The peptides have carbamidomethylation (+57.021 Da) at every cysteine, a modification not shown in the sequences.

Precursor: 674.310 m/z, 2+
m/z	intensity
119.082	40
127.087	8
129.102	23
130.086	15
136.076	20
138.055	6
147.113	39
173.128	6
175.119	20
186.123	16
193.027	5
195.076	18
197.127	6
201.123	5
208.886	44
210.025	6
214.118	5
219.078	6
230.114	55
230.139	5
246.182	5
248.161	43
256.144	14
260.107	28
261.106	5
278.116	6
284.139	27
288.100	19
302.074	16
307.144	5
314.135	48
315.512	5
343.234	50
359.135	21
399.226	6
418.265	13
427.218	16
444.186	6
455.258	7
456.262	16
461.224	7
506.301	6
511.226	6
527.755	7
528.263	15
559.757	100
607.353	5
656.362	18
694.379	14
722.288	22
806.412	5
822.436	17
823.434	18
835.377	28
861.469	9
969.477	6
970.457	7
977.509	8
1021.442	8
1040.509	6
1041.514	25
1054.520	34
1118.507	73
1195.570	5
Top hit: TQPWLNM[Oxidation]GNDR [secure]
Modified residues: oxidation on M7
Elemental formula: C56H86N18O19S
Calculated monoisotopic mass: 1346.6037 Da
Explained intensity: 28%
Bond coverage: 5 of 10
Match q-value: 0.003
Measured neutral mass: 1346.605 Da
Residues whose order the peaks leave open: T1-Q2, N6-D10
Ion assignments:
175.119  y1+
230.114  b2+
444.186  y4-NH3+
511.226  y8++
527.755  y9-CH4SO++
559.757  y9++
722.288  y6+
835.377  y7+
1021.442  y8+
1118.507  y9+

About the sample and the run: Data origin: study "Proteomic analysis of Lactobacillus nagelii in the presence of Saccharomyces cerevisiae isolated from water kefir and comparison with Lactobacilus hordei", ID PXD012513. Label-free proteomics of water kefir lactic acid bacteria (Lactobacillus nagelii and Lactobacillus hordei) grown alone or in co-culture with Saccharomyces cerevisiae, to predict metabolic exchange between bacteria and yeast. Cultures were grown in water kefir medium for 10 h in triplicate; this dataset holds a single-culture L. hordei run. Recorded for this sample: organism: Liquorilactobacillus hordei; strain: TMW 1.1822; material: whole culture cells; treatment: none (single culture); time: 10 hour; medium: water kefir medium. Digestion: trypsin. Instrument: Q Exactive HF, HCD.